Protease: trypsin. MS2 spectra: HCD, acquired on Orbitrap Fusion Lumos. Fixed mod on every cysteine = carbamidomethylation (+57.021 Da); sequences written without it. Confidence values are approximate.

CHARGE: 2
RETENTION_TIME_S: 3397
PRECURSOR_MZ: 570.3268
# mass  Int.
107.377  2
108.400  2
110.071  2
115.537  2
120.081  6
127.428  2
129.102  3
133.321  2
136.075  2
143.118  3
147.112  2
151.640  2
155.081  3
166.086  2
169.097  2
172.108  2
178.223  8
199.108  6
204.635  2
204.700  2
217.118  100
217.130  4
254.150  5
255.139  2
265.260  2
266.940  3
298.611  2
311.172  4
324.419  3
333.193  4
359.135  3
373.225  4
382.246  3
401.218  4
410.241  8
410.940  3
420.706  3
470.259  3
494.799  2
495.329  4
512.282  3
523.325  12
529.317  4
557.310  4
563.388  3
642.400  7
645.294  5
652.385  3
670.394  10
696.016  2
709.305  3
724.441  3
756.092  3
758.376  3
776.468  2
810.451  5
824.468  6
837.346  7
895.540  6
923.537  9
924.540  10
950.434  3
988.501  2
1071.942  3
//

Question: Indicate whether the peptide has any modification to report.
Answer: None to report.

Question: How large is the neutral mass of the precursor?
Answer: Subtract 1.00728 from the m/z and multiply the result by 2: 1138.639 Da.

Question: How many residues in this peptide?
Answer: 12 residues long.

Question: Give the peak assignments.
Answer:
  217.118 y2
  470.259 y5
  401.218 b4
  557.310 b6
  670.394 b7
  824.468 b9
  923.537 b10
  199.108 y2-H2O
  652.385 b7-H2O
  373.225 a4
  529.317 a6
  642.400 a7
  895.540 a10
  155.081 int. PG
  254.150 int. PGV
  311.172 int. PGVG
  410.241 int. PGVGV
  523.325 int. PGVGVL
  120.081 Imm-F
  924.540 b10 isotope

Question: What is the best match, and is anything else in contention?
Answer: FPGVGVLPGVPT
Reliability: 99%

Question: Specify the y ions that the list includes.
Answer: y2 and y5.

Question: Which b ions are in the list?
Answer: b4, b6, b7, b9 and b10.

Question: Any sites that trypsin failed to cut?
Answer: No missed cleavages.